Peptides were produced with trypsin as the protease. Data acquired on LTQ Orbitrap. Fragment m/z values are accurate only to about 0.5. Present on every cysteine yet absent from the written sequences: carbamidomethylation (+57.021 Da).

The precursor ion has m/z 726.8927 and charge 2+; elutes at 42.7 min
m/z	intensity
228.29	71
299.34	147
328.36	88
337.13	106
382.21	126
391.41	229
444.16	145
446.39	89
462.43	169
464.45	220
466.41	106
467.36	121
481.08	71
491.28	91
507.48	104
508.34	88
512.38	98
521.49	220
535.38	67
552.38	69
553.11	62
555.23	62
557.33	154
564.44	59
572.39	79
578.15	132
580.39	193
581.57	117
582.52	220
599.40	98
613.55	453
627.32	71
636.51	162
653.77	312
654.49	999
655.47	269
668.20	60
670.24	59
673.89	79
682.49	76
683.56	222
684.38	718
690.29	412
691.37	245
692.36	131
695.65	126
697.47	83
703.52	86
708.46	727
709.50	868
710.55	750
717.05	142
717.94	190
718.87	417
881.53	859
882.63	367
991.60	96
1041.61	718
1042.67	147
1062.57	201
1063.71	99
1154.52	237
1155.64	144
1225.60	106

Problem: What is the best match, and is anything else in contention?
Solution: NLALCPANHAPLR(+6.02)
Estimated confidence: 99%

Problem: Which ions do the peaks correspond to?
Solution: [(881.53, "y8"), (1041.61, "y9"), (613.55, "y11++"), (718.87, "precursor-NH3++"), (882.63, "y8 isotope"), (391.41, "y3"), (521.49, "y9++"), (1062.57, "b10"), (580.39, "b11++"), (717.94, "precursor-H2O++"), (462.43, "y4"), (299.34, "b3"), (1042.67, "y9 isotope"), (578.15, "y10++"), (1225.60, "y11"), (1063.71, "b10 isotope"), (599.40, "y5"), (991.60, "b9"), (572.39, "b5"), (228.29, "b2"), (555.23, "b5-NH3"), (670.24, "y12++")]